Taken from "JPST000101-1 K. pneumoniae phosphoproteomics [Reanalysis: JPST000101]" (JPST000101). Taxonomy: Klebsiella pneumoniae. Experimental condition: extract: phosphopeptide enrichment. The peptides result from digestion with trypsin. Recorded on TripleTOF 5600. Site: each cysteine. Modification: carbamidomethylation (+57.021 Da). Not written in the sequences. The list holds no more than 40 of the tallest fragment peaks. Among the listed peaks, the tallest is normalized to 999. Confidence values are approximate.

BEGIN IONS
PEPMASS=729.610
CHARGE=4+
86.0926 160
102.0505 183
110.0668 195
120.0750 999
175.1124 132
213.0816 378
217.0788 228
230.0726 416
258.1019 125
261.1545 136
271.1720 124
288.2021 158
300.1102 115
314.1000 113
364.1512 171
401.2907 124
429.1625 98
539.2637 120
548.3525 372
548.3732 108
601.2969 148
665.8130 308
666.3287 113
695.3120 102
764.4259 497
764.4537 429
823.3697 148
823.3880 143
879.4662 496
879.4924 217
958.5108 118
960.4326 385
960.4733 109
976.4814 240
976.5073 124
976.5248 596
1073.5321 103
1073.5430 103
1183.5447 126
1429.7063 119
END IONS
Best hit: DNLSHQQHLQEVFSEFPDSEFLLR - 99%
Modified residues: none | Formula: C130H191N35O42 | Monoisotopic mass: 2914.3886 Da | Matched intensity: 47% | Backbone bonds with an ion: 14 of 23
Matched peaks: 764.4259 -> y(6), 879.4662 -> y(7), 230.0726 -> b(2), 960.4326 -> b(8), 548.3525 -> y(4), 665.8130 -> b(11)^2, 364.1512 -> internal FSE, 288.2021 -> y(2), 601.2969 -> b(10)^2, 823.3697 -> b(7), 823.3880 -> b(14)-H2O^2, 1183.5447 -> b(10)-H2O, 271.1720 -> y(2)-NH3, 401.2907 -> y(3), 976.5073 -> y(8), 1429.7063 -> b(12), 958.5108 -> y(8)-H2O, 1073.5321 -> b(9), 695.3120 -> b(6), 429.1625 -> internal PDSE